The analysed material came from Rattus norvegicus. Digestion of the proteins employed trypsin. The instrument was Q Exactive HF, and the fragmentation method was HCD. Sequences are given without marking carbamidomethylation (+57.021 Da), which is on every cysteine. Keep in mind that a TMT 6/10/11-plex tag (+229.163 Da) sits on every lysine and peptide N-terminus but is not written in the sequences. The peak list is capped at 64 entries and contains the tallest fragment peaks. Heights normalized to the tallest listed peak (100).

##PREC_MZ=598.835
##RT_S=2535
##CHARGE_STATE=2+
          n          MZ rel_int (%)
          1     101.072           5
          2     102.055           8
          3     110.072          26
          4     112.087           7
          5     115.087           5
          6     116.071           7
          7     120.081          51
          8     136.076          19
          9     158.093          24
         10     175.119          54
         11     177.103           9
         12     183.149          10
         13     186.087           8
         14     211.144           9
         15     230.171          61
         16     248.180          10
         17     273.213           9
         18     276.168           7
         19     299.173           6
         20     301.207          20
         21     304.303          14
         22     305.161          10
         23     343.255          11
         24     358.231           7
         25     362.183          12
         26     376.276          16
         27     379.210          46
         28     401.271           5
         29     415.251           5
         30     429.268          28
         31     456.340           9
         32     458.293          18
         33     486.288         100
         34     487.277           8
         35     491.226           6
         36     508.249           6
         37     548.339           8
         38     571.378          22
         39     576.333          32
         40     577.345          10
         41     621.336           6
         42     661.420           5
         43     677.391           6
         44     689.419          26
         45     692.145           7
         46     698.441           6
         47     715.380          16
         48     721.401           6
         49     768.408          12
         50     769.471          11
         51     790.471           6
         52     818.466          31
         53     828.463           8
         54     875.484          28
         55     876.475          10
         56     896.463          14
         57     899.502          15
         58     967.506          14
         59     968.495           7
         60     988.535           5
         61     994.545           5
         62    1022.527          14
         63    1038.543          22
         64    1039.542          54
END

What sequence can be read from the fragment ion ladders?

Given a precursor m/z of 598.835 and a charge of 2+, the neutral mass equals 1195.655 Da.

y ladder from the C-terminus, baseline water + proton = 19.018:
y1 175.119: +156.101 = R
y3 379.210: +204.091 = a gap, perhaps F + G
y4 508.249: +129.039 = E
y5 621.336: +113.087 = L/I
y6 768.408: +147.072 = F
y7 896.463: +128.055 = Q
Subtracting the last y ion from MH+: 300.20 = A with the terminal +229.16

b ions, from the N-terminus, starting at a proton (1.007):
b1 301.207: +300.200 = A with the terminal +229.16
b2 429.268: +128.061 = Q
b3 576.333: +147.065 = F
b4 689.419: +113.086 = L/I
b5 818.466: +129.047 = E
b6 875.484: +57.018 = G
Remainder from the last b ion to MH+ minus water: 303.17 = a gap, perhaps F + R

From b 875.484, y 175.119 and the neutral mass: 147.07 = F

The spectrum is assigned to AQFLEGFR, calculated mass 1195.655 Da. The steps do not tell L from I, so the letters chosen there are not shown by the ladders.

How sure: firm, 99%
Annotation:
- 101.07: immonium Q
- 102.06: immonium E
- 112.09: immonium R-NH3
- 120.08: immonium F
- 158.09: y1-NH3
- 175.12: y1
- 230.17: whole tag
- 273.21: a1
- 301.21: b1
- 305.16: y2-NH3
- 362.18: y3-NH3
- 379.21: y3
- 401.27: a2
- 429.27: b2
- 491.23: y4-NH3
- 508.25: y4
- 548.34: a3
- 576.33: b3
- 621.34: y5
- 661.42: a4
- 689.42: b4
- 768.41: y6
- 790.47: a5
- 818.47: b5
- 875.48: b6
- 896.46: y7